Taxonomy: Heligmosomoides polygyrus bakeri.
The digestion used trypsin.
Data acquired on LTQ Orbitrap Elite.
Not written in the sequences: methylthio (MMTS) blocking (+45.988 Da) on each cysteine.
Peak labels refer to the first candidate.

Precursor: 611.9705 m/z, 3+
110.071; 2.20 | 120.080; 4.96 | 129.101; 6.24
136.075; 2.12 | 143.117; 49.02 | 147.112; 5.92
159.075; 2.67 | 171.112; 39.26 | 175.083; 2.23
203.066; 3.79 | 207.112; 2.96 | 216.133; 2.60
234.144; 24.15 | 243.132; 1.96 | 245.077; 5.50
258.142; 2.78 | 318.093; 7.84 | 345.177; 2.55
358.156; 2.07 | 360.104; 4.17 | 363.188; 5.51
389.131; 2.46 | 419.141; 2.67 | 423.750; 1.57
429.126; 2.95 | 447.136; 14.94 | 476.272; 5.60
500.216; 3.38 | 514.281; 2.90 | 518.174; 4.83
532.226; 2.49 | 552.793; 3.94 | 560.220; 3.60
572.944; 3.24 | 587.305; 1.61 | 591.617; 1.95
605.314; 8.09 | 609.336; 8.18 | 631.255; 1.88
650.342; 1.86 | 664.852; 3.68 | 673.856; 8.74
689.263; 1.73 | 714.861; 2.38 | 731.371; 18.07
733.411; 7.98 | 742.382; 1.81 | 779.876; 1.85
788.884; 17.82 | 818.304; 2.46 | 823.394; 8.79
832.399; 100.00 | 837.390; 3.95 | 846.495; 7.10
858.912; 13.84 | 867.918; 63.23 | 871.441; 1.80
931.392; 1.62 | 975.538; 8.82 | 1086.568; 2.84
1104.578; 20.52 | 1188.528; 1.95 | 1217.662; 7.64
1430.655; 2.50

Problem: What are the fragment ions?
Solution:
y1 +K	147.112
y2 +S	234.144
y3 +E	363.188
y4 +L	476.272
y5 +E	605.314
y6 +K	733.411
y7 +L	846.495
y7++	423.750
y8 +E	975.538
y9 +E	1104.578
y9++	552.793
y10 +I	1217.662
y10++	609.336
y11++ +E	673.856
y12++ +D	731.371
y13++ +D	788.884
y14++ +S	832.399
y15++ +A	867.918
b2 +VA	171.112
b3 +S	258.142
y1-H2O	129.101
y2-H2O	216.133
y3-H2O	345.177
y5-H2O	587.305
y9-H2O	1086.568
y11-H2O++	664.852
y13-H2O++	779.876
y14-H2O++	823.394
y15-H2O++	858.912
a2	143.117
int(AS)	159.075
int(SD)	203.066
int(EI)	243.132
int(DE)	245.077
int(SDD)	318.093
int(DDE)	360.104
int(ASDD)	389.131
int(SDDE)	447.136

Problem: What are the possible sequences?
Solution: VASDDEIEELKELESK, 0.99

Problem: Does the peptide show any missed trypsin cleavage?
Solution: 1 (after K11).

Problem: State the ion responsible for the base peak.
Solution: The ion y14++ gives the peak at m/z 832.399; it corresponds to the last 14 residues (SDDEIEELKELESK), charge 2+.

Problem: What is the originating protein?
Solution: F-BAR domain-containing protein (HPBE_LOCUS9834, A0A3P7ZEG5), residues 89 to 104.